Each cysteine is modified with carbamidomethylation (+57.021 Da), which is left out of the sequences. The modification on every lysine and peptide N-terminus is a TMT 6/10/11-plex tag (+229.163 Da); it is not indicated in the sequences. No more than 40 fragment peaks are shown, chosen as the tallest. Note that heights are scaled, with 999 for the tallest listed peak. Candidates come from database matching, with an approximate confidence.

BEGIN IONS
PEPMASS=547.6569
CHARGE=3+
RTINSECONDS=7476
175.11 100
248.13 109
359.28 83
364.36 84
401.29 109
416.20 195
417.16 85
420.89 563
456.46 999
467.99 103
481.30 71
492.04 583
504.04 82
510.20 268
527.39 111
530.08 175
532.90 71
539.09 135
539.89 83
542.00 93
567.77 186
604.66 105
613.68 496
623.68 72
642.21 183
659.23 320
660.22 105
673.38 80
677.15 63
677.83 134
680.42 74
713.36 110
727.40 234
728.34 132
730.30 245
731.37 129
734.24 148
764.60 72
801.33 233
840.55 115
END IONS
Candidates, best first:
- AALELLAANEGALR (99%)
Molecular formula: C69[13C]4H126N19[15N]O22
Theoretical neutral mass: 1639.9460 Da
Mass error: +1.7 ppm
Bond coverage: 8 of 13
Taxon: Paratrimastix pyriformis
Measured neutral mass: 1639.949 Da
Residues whose order the peaks leave open: A1-L5, N9-E10
Fragment assignments:
mz,ion
175.11,y1
359.28,y3
416.20,y4
659.23,y6
730.30,y7
801.33,y8
401.29,y8(2+)
727.40,b5
364.36,b5(2+)
840.55,b6
420.89,b6(2+)
456.46,b7(2+)
492.04,b8(2+)
613.68,b10(2+)
677.83,b12(2+)
642.21,y6-NH3 or b11(2+)
660.22,y6 13C
728.34,b5 13C
731.37,y7 13C

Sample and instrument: The sample under study is from Paratrimastix pyriformis. Sample conditions: material: cells; tmt channels: differential centrifugation subcellular fractions (LOPIT). Cleaved with trypsin. Spectra were recorded on Orbitrap Fusion using CID fragmentation. Fragment masses are of low resolution, good to about 0.5 m/z.